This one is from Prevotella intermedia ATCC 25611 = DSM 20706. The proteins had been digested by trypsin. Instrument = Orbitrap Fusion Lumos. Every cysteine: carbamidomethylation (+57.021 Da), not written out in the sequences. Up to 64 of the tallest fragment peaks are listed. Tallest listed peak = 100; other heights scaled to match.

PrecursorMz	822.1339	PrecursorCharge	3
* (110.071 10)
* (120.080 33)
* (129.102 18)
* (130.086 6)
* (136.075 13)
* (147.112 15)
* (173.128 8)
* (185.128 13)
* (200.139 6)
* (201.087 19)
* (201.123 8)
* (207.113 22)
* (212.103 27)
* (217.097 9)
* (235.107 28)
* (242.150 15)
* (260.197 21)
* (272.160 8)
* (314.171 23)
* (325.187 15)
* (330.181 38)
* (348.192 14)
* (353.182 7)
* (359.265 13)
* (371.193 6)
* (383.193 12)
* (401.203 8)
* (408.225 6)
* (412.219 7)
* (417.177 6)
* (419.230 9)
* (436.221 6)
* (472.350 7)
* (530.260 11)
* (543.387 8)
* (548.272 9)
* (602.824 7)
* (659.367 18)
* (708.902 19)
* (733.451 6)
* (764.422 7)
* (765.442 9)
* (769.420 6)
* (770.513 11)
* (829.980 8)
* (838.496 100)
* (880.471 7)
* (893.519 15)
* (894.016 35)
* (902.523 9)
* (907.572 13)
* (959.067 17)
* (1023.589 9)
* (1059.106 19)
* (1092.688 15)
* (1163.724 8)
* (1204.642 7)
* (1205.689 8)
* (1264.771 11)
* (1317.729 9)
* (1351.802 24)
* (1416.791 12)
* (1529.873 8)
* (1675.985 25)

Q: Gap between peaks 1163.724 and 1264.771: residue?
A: The interval measures 101.047 and matches threonine (T), residue mass 101.048.

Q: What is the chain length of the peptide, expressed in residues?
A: Its length is 23 residues.

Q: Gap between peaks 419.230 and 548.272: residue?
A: The gap is 129.042, which matches glutamate (E), residue mass 129.043.

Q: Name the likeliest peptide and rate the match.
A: FSIAELQPNISTAGKHNLALVLK (99%)

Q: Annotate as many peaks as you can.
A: immonium H at 110.07 | immonium F at 120.08 | y1-H2O at 129.10 | y1-NH3 at 130.09 | y1 at 147.11 | internal SI-CO at 173.13 | internal IA at 185.13 | internal AE at 201.09 | internal SI at 201.12 | a2 at 207.11 | internal PN at 212.10 | b2-H2O at 217.10 | b2 at 235.11 | internal LQ at 242.15 | y2 at 260.20 | internal SIA at 272.16 | internal IAE at 314.17 | internal PNI at 325.19 | b3-H2O at 330.18 | b3 at 348.19 | internal ELQ-H2O at 353.18 | y3 at 359.27 | internal ELQ at 371.19 | internal SIAE at 401.20 | internal PNIS at 412.22 | b4 at 419.23 | y4 at 472.35 | b5-H2O at 530.26 | y5 at 543.39 | b5 at 548.27 | y7 at 770.51 | y16-NH3++ at 829.98 | y16++ at 838.50 | y17-H2O++ at 893.52 | y17-NH3++ at 894.02 | y17++ at 902.52 | y8 at 907.57 | y18++ at 959.07 | y19++ at 1023.59 | y20++ at 1059.11 | y10 at 1092.69 | y11 at 1163.72 | y12 at 1264.77 | y13 at 1351.80 | y16 at 1675.99

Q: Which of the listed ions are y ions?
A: y1, y2, y3, y4, y5, y7, y8, y10, y11, y12, y13, y16, y17, y18, y19 and y20.

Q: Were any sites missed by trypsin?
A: The enzyme failed to cut after K15, giving a count of 1.

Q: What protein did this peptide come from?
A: Hemin-binding protein (PIOMA14_I_1548, A0A0S3UKL2), residues 277 to 299 (other genes whose proteins hold it: 8).

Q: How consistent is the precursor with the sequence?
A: Expected m/z 822.1356; deviation -2.1 ppm.